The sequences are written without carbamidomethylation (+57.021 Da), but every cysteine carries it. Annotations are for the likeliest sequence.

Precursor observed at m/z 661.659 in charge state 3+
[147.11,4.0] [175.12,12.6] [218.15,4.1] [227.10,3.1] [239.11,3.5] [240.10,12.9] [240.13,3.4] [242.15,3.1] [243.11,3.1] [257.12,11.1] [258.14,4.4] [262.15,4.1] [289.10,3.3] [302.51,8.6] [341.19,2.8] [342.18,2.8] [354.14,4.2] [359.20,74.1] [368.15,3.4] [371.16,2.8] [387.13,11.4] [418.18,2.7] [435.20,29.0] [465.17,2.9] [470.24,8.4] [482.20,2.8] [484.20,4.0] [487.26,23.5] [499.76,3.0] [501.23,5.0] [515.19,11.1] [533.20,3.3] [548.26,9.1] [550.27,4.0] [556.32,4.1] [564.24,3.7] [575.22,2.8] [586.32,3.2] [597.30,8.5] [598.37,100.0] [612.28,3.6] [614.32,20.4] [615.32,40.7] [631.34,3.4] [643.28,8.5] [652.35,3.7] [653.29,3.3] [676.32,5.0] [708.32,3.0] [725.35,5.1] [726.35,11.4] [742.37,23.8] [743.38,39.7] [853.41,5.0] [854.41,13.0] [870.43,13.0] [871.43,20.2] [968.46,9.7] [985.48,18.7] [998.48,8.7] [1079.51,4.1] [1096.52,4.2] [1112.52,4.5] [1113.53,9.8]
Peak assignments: 175.12 -> y(1), 240.13 -> b(2)-H2O, 242.15 -> QL internal, 243.11 -> QN internal, 257.12 -> QQ internal, 258.14 -> b(2), 262.15 -> y(2), 341.19 -> y(3)-H2O, 342.18 -> y(3)-NH3, 359.20 -> y(3), 371.16 -> QQN internal, 470.24 -> y(4)-NH3, 484.20 -> b(4)-NH3, 487.26 -> y(4), 499.76 -> b(8)²⁺, 501.23 -> b(4), 548.26 -> b(9)-NH3²⁺, 586.32 -> a(5), 597.30 -> b(5)-NH3, 612.28 -> b(10)-NH3²⁺, 614.32 -> b(5), 615.32 -> y(5), 676.32 -> b(11)-NH3²⁺, 725.35 -> b(6)-NH3, 726.35 -> y(6)-NH3, 742.37 -> b(6), 743.38 -> y(6), 853.41 -> b(7)-NH3, 854.41 -> y(7)-NH3, 870.43 -> b(7), 871.43 -> y(7), 968.46 -> y(8)-NH3, 985.48 -> y(8), 998.48 -> b(8), 1096.52 -> y(9)-NH3, 1112.52 -> b(9), 1113.53 -> y(9)
ID: KEDQLQQQNQQQQPSR (0.99)
Modifications: none
Molecular formula: C79H131N29O31
Monoisotopic mass: 1981.9566 Da
Bonds covered: 13 of 15
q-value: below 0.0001
Precursor neutral mass: 1981.955 Da
Order not shown by the fragments: K1-E2, D3-Q4

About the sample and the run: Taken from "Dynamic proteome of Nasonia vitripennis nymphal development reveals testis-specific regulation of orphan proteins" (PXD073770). The sample material stems from Nasonia vitripennis. Digestion protease: trypsin. MS instrument: Q Exactive HF.